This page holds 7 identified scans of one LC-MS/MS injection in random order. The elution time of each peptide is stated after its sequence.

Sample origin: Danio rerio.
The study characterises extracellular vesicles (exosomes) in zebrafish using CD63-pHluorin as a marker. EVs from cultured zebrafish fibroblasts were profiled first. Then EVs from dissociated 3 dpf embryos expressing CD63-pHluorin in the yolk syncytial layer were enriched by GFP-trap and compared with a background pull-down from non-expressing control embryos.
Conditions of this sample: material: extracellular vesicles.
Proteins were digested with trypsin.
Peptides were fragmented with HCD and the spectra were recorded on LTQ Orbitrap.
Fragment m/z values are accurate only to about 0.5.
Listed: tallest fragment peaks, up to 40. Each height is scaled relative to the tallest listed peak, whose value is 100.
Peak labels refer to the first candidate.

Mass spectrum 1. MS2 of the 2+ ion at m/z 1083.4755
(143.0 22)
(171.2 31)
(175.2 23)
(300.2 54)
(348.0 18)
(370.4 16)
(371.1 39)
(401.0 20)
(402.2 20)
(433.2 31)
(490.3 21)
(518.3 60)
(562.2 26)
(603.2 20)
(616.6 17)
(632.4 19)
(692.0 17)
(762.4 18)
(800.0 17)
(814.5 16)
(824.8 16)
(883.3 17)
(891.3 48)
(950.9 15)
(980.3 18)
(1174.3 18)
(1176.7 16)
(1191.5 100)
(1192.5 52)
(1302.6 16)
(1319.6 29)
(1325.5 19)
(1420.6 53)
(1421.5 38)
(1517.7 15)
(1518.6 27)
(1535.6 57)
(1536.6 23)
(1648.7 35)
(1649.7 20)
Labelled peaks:
175.2: y1 +R
433.2: y3 +EE
562.2: y4 +E
762.4: y6 +AE
891.3: y7 +E
1191.5: y10 +GQD
1319.6: y11 +Q
1420.6: y12 +T
1535.6: y13 +D
1648.7: y14 +I
824.8: y14(2+)
171.2: b2 +AV
300.2: b3 +E
371.1: b4 +A
518.3: b5 +F
1518.6: y13-NH3
143.0: a2
490.3: a5
603.2: a6
1192.5: y10 isotope
1421.5: y12 isotope
1536.6: y13 isotope
1649.7: y14 isotope
Top candidate: AVEAFIDTQGQDEAEEEER - 99%
tR = 63.2 min

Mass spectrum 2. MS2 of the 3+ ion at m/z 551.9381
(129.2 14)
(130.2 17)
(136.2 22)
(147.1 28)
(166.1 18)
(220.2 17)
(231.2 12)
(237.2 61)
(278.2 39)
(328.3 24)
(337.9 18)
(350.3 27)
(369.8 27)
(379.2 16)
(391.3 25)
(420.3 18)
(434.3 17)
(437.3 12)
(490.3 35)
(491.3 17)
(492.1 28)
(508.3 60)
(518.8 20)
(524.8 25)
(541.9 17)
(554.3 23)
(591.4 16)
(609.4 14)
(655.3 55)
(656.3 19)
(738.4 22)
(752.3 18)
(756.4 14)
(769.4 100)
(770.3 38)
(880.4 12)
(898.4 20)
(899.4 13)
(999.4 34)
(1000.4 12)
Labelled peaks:
147.1: y1 +K
278.2: y2 +M
391.3: y3 +L
554.3: y4 +Y
769.4: y6 +NT
898.4: y7 +E
609.4: y10(2+) +AM[+15.9949]T
237.2: b2 +VH
350.3: b3 +L
437.3: b4 +S
508.3: b5 +A
756.4: b7 +M[+15.9949]T
379.2: b7(2+)
129.2: y1-H2O
130.2: y1-NH3
752.3: y6-NH3
490.3: b5-H2O
738.4: b7-H2O
369.8: b7-H2O(2+)
434.3: b8-H2O(2+)
541.9: b10-H2O(2+)
328.3: b6(2+) or y5(2+)
655.3: y5 or b6
999.4: y8 or b9
136.2: immonium Y
770.3: y6 isotope
899.4: y7 isotope
Top candidate: VHLSAM[+15.9949]TENTYLMK - 99%
tR = 56.6 min

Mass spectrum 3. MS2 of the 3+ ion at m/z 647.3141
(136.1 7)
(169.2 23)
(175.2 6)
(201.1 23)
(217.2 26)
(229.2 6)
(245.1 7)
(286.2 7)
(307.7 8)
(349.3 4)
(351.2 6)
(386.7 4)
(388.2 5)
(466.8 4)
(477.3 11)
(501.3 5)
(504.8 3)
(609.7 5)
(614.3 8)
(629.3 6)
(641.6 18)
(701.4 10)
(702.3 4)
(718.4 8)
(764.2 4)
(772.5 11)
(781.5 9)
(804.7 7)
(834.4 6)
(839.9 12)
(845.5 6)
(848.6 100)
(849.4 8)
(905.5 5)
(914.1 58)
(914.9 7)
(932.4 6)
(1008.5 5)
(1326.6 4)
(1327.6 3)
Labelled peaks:
175.2: y1 +R
349.3: y3 +SS
477.3: y4 +Q
614.3: y5 +H
307.7: y5(2+)
701.4: y6 +S
351.2: y6(2+)
772.5: y7 +A
386.7: y7(2+)
932.4: y8 +C[+57.0215]
466.8: y8(2+)
848.6: y14(2+)
914.1: y15(2+) +M
609.7: y15(3+)
845.5: b7
1008.5: b8 +Y
504.8: b8(2+)
1326.6: b11 +C[+57.0215]AS
217.2: a2
641.6: parent-H2O(3+)
136.1: immonium Y
702.3: y6 isotope
1327.6: b11 isotope
Top candidate: LMSFRPIYC[+57.0215]ASHQSSR - 99%
tR = 63.0 min

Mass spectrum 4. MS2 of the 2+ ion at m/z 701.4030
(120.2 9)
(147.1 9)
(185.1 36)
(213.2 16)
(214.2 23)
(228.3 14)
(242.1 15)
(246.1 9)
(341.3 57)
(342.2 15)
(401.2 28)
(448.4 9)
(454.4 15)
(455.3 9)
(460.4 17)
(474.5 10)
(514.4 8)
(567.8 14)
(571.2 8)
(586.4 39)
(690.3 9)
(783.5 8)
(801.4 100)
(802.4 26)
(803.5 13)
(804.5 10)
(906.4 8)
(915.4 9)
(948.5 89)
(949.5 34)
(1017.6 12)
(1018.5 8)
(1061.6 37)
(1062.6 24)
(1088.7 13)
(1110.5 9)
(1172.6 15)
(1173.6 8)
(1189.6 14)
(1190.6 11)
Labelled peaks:
147.1: y1 +K
460.4: y4 +ISL
801.4: y7 +PED
401.2: y7(2+)
948.5: y8 +F
1061.6: y9 +I
1189.6: y10 +Q
213.2: b2 +LV
341.3: b3 +Q
454.4: b4 +I
783.5: y7-H2O
1172.6: y10-NH3
586.4: y10-H2O(2+)
185.1: a2
120.2: immonium F
802.4: y7 isotope
949.5: y8 isotope
1062.6: y9 isotope
1173.6: y10-NH3 isotope
1190.6: y10 isotope
Top candidate: LVQIFPEDISLK - 99%
tR = 106.8 min

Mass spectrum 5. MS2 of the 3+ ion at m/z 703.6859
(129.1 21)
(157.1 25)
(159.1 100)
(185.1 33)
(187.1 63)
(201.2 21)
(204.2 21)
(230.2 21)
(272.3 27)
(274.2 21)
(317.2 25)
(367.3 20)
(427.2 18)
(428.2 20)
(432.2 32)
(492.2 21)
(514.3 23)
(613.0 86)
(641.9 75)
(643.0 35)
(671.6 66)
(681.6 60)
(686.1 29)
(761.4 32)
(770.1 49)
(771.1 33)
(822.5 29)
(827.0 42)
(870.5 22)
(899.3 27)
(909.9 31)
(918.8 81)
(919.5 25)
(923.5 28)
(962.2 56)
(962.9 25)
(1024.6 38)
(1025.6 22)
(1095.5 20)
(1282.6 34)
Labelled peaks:
204.2: y2 +GK
317.2: y3 +L
432.2: y4 +D
822.5: y8
923.5: y9 +T
1024.6: y10 +T
1095.5: y11 +A
613.0: y12(2+) +E
428.2: y13(3+) +G
770.1: y16(2+) +EGA
918.8: y19(2+) +PSL
962.2: y20(2+) +S
187.1: b2 +SV
274.2: b3 +S
129.1: y1-H2O
514.3: y5-NH3
159.1: a2
1025.6: y10 isotope
Top candidate: SVSPSLEGAGEATTGPHVDLGK - 99%
tR = 63.5 min

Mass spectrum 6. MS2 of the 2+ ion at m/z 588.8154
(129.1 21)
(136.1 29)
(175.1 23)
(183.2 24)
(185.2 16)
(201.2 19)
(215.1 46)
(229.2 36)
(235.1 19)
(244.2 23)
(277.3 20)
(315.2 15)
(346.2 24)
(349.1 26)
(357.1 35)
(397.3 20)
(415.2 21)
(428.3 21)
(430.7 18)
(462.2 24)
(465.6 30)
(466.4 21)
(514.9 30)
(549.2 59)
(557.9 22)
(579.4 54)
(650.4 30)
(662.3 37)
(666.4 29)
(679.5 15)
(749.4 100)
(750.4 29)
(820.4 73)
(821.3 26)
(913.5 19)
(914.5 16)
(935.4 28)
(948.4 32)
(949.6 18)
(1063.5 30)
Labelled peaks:
175.1: y1 +R
349.1: y3 +SS
462.2: y4 +L
549.2: y5 +S
662.3: y6 +L
749.4: y7 +S
820.4: y8 +A
948.4: y9 +Q
1063.5: y10 +D
229.2: b2 +LD
357.1: b3 +Q
428.3: b4 +A
244.2: y2-H2O
201.2: a2
579.4: parent-H2O(2+)
750.4: y7 isotope
821.3: y8 isotope
949.6: y9 isotope
Top candidate: LDQASLSLSSR - 99%
tR = 50.9 min

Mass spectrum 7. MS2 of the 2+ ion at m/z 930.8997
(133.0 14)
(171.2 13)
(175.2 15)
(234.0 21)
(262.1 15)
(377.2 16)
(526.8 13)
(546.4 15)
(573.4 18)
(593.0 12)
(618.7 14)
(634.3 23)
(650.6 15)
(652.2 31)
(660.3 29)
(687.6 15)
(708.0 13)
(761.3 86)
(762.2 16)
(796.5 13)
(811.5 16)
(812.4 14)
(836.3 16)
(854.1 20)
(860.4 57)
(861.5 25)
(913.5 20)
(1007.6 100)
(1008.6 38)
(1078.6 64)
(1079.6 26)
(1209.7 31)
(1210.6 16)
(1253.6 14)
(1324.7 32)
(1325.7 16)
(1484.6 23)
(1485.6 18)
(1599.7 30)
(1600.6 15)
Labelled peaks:
175.2: y1 +R
573.4: y5
660.3: y6 +S
761.3: y7 +T
860.4: y8 +V
1007.6: y9 +F
1078.6: y10 +A
1209.7: y11 +M
1324.7: y12 +D
1484.6: y13 +C[+57.0215]
1599.7: y14 +D
262.1: b2 +C[+57.0215]T
377.2: b3 +D
652.2: b5 +C[+57.0215]D
634.3: b5-H2O
836.3: b7-H2O
133.0: a1
234.0: a2
762.2: y7 isotope
861.5: y8 isotope
1008.6: y9 isotope
1079.6: y10 isotope
1210.6: y11 isotope
1325.7: y12 isotope
1485.6: y13 isotope
1600.6: y14 isotope
Top candidate: C[+57.0215]TDC[+57.0215]DMAFVTSGELVR - 99%
tR = 86.0 min